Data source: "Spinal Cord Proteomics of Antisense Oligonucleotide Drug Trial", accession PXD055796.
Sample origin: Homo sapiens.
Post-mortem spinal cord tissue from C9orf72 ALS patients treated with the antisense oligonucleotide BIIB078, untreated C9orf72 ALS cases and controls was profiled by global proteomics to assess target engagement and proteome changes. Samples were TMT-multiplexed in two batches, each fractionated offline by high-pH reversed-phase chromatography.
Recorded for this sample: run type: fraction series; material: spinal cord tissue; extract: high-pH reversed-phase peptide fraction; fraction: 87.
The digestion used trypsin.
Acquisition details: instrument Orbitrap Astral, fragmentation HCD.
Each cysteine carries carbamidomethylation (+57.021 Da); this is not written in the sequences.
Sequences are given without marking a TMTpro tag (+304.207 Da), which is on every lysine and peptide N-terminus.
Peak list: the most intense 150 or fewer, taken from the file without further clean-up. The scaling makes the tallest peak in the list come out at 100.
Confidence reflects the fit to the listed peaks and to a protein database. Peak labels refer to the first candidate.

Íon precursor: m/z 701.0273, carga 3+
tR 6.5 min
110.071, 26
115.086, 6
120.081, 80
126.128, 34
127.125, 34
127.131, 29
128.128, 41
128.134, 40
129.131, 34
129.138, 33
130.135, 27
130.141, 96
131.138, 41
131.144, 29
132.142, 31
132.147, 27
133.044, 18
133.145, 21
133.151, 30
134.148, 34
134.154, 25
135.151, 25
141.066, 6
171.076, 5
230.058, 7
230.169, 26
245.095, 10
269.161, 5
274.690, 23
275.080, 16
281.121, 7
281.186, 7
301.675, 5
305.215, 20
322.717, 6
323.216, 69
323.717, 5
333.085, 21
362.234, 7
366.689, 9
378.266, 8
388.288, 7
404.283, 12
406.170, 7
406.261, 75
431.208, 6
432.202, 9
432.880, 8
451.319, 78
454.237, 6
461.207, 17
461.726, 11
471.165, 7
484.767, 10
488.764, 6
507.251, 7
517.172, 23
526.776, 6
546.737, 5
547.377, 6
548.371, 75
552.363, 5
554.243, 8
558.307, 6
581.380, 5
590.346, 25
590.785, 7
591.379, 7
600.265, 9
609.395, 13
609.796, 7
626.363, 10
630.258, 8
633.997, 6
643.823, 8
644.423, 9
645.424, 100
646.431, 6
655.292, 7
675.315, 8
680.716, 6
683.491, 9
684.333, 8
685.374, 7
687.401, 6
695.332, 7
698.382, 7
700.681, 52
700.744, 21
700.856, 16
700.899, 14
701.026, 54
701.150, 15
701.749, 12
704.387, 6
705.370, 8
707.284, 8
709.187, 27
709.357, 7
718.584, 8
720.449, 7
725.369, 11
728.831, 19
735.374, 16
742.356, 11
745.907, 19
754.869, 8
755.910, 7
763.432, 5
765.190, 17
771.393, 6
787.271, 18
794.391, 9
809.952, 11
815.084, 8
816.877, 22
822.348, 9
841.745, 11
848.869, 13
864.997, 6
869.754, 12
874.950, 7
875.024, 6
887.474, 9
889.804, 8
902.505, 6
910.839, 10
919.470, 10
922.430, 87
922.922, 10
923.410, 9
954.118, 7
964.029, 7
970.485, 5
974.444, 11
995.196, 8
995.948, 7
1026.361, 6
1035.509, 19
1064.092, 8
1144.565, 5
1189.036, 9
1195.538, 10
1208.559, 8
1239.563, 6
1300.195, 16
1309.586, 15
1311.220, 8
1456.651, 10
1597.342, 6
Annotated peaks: 451.319: y1, 548.371: y2, 274.690: y2²⁺, 645.424: y3, 323.216: y3²⁺, 406.261: b1, 590.346: b3, 922.430: b6, 1035.509: b7, 1195.538: b8, 1309.586: b9, 1456.651: b10, 378.266: a1, 701.026: precursor³⁺, 275.080: internal CN, 333.085: internal CGD, 517.172: internal PSCGD, 630.258: internal PSCGDI, 120.081: imm. F, 133.044: imm. C(cam), 305.215: tag ion, 126.128: reporter, 127.125: reporter, 127.131: reporter, 128.128: reporter, 128.134: reporter, 129.131: reporter, 129.138: reporter, 130.135: reporter, 130.141: reporter, 131.138: reporter, 131.144: reporter, 132.142: reporter, 132.147: reporter, 133.145: reporter, 133.151: reporter, 134.148: reporter, 134.154: reporter, 135.151: reporter, 323.717: y3²⁺+i, 646.431: y3+i
Putative peptide: TPSCGDICNFPPK
Assignment confidence: very strong, 99%
Formula: C79[13C]14H147N19[15N]4O27S2; Calculated monoisotopic mass: 2100.0629 Da; Intensity explained: 58%; Protein: C4b-binding protein alpha chain (C4BPA, P04003); Residues: 419-431; Organism: Homo sapiens; Order taken from the database: P2-S3, C4-D6